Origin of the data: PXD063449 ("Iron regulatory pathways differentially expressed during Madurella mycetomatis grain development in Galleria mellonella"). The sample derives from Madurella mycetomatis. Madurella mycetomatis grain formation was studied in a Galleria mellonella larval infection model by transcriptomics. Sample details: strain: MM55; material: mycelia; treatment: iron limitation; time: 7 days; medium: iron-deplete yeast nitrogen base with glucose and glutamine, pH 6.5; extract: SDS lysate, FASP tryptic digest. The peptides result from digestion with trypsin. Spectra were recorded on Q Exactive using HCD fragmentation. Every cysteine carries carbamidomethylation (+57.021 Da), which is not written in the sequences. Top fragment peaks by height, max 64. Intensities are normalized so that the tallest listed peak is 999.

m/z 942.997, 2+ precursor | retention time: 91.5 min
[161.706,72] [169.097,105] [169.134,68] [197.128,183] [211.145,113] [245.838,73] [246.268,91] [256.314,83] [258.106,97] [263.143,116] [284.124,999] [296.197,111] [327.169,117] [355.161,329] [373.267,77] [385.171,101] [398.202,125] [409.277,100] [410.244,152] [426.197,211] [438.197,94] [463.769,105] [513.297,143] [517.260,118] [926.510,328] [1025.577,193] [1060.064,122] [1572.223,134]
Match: LPVVNFAAGGVATPADAALM
Reliability: 0.90
Not ruled out: none found
Modifications: none
Chemical formula: C85H137N21O25S
Backbone bonds with an ion: 5 of 19
Species: Madurella mycetomatis
Precursor neutral mass: 1883.979 Da
Order not fixed by the main ion series: L1-P2, N5-G10, A12-A18, L19-M20
Labelled peaks: 211.145 b2; 263.143 y2; 409.277 b4; 926.510 b10; 1025.577 b11